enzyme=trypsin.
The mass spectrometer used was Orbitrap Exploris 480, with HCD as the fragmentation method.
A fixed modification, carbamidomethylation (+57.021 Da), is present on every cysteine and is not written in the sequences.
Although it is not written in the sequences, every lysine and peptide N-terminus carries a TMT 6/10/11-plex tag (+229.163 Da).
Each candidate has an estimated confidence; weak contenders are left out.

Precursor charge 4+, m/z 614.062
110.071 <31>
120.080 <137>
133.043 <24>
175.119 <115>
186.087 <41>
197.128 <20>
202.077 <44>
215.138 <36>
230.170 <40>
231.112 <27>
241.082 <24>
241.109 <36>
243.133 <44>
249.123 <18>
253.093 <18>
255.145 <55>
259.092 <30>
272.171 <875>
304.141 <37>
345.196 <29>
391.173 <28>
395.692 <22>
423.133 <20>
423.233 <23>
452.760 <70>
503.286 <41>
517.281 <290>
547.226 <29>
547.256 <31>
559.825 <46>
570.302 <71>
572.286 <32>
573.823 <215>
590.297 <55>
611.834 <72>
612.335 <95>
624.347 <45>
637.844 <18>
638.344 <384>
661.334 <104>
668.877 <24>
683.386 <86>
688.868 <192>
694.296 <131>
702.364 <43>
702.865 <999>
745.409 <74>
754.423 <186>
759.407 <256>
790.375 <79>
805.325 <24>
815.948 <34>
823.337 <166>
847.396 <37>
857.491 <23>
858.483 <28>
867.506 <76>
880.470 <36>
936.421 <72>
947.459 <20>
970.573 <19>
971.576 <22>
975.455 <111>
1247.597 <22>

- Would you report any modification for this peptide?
  No.

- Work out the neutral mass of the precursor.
  2452.219 Da, the result of (m/z minus 1.00728) times 4.

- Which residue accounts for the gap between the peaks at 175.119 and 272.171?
  The distance between the peaks is 97.052, which fits the residue mass of proline (P), 97.053.

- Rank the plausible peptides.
  DSDKEIEEIIEFCDPR
Conf.: confident, 99%
Could also be: nothing close

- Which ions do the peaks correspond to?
  imm F 120.080; imm C(cam) 133.043; y1 175.119; internal-EI-CO 215.138; tag ion 230.170; internal-EE-H2O 241.082; internal-EI 243.133; y2-NH3 255.145; internal-EE 259.092; y2 272.171; b1 345.196; internal-FCD 423.133; b4^2 452.760; internal-IIEF 503.286; b5^2 517.281; y4 547.226; b3 547.256; b6^2 573.823; b7^2 638.344; y5 694.296; b8^2 702.865; b9^2 759.407; y6-H2O 805.325; b10^2 815.948; y6 823.337; b11^2 880.470; y7 936.421

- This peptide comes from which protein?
  Ferric uptake regulation protein (EG352_10795, A0A4U8VKR4, Chryseobacterium indologenes), residues 113 to 128 (not unique: other genes encoding it, 3).

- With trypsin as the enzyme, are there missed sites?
  1, after K4.

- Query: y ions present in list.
  y1, y2, y4, y5, y6 and y7.

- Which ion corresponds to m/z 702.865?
  m/z: 702.865 | Ion: b8^2 | Description: the first 8 residues (DSDKEIEE), charge 2+